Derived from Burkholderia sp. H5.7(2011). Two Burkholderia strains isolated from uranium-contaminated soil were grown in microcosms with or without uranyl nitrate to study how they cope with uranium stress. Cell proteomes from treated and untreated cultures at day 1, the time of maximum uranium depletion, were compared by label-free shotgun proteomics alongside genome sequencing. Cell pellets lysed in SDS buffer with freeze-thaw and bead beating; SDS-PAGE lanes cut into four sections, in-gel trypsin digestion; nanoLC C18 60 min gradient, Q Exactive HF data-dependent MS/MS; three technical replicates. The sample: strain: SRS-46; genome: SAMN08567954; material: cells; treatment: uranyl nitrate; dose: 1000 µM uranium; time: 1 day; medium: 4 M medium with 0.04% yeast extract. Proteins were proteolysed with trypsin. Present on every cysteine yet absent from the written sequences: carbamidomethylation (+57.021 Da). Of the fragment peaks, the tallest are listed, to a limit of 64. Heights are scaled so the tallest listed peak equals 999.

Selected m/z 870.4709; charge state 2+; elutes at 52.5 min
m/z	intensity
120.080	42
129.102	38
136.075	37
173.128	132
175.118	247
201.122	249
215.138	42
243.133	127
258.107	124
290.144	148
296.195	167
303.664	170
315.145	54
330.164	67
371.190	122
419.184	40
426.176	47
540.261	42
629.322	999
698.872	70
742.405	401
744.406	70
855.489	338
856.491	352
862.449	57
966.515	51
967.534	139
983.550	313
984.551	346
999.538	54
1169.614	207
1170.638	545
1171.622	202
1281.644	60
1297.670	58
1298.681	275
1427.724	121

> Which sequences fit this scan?
- ISLEQWQLLPLEDR | near certain, 99%

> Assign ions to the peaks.
y1 at 175.118, y2 at 290.144, y3 at 419.184, y5 at 629.322, y6 at 742.405, y7 at 855.489, y8 at 983.550, y9 at 1169.614, y10 at 1297.670, b2 at 201.122, y8-NH3 at 966.515, b3-H2O at 296.195, a2 at 173.128, int(LE-CO) at 215.138, int(LE) at 243.133, int(EQ) at 258.107, int(QW) at 315.145, int(SLE) at 330.164, int(LEQ) at 371.190, y7 iso1 at 856.491, y8 iso1 at 984.551

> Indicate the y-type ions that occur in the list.
y1, y2, y3, y5, y6, y7, y8, y9 and y10.

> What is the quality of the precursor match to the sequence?
Since the calculated m/z is 870.4700, the error works out to +1.1 ppm.